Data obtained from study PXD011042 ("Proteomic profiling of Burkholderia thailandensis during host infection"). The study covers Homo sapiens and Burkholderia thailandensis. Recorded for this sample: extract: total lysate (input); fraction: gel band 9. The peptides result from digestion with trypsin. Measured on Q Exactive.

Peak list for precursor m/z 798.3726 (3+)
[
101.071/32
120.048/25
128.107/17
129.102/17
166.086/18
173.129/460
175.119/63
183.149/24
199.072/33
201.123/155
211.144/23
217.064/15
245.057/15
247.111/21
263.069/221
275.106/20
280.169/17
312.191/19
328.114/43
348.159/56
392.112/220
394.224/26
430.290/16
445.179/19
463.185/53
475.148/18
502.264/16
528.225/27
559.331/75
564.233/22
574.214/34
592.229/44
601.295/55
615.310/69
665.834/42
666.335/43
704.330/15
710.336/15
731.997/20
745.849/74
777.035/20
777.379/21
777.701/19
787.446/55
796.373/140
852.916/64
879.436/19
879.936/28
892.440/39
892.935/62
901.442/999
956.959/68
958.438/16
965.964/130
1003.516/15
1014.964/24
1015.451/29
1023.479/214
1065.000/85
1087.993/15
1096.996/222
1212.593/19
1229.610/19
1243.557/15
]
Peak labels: 175.12 (y1 +R), 430.29 (y3 +VR), 559.33 (y4 +E), 280.17 (y4++), 787.45 (y6 +ID), 394.22 (y6++), 1003.52 (y8 +TD), 502.26 (y8++), 1229.61 (y10 +PE), 615.31 (y10++), 665.83 (y11++ +T), 745.85 (y12++ +C(cam)), 796.37 (y13++ +T), 852.92 (y14++ +L), 901.44 (y15++ +P), 965.96 (y16++ +E), 1023.48 (y17++ +D), 1097.00 (y18++ +M(ox)), 201.12 (b2 +TV), 348.16 (b3 +M(ox)), 463.19 (b4 +D), 592.23 (b5 +E), 1212.59 (y10-NH3), 892.44 (y15-H2O++), 892.94 (y15-NH3++), 956.96 (y16-H2O++), 1014.96 (y17-NH3++), 1065.00 (y18-CH4SO++), 1087.99 (y18-H2O++), 445.18 (b4-H2O), 574.21 (b5-H2O), 173.13 (a2), 564.23 (a5), 777.04 (precursor-CH4SO+++), 183.15 (PL-CO internal), 211.14 (PL internal), 247.11 (VM(ox) internal), 263.07 (M(ox)D internal), 312.19 (PLT internal), 392.11 (M(ox)DE internal), 666.34 (y11++ 13C)
Assignment: TVM(ox)DEPLTC(cam)TPETDIDEVRR [almost certain, 99%]
Modified residues: oxidation on M3 and carbamidomethylation on C9
Bond coverage: 14 of 19
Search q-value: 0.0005
Species: Burkholderia thailandensis